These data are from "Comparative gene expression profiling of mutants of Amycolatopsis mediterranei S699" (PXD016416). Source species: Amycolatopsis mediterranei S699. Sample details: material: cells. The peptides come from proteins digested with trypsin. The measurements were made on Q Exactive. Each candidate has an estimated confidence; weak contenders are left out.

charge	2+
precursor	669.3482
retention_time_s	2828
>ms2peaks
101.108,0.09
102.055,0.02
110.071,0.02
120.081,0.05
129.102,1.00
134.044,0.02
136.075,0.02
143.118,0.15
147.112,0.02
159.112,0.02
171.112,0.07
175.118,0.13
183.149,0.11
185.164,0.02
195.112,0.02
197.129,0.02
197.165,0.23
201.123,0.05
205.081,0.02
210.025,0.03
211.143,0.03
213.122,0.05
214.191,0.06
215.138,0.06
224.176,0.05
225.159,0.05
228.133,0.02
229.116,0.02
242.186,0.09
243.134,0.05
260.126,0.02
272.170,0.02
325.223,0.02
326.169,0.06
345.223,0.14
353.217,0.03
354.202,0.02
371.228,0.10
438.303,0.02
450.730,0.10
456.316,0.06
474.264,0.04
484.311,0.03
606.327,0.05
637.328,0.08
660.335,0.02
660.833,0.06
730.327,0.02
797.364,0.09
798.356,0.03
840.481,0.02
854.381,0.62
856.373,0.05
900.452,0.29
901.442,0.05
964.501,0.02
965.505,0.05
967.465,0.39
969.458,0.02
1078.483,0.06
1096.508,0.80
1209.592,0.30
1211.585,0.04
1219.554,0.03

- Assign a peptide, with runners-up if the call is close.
  KIEIGC(+57.02)YEGLR [very strong, 99%]

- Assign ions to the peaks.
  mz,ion
101.108,a1
102.055,imm E
136.075,imm Y
143.118,internal IG-CO
171.112,internal IG
175.118,y1
214.191,a2
215.138,internal IE-CO
224.176,b2-H2O
225.159,b2-NH3
242.186,b2
243.134,internal IE
345.223,y3
353.217,b3-H2O
354.202,b3-NH3
371.228,b3
456.316,a4
474.264,y4
484.311,b4
637.328,y5
660.335,p-H2O^2
660.833,p-NH3^2
797.364,y6
854.381,y7
967.465,y8
1096.508,y9
1209.592,y10

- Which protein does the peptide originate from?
  Small ribosomal subunit protein uS13 (rpsM, A0A9R0NRE2), residues 67 to 77.

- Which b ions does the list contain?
  b2, b3 and b4.

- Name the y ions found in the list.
  y1, y3, y4, y5, y6, y7, y8, y9 and y10.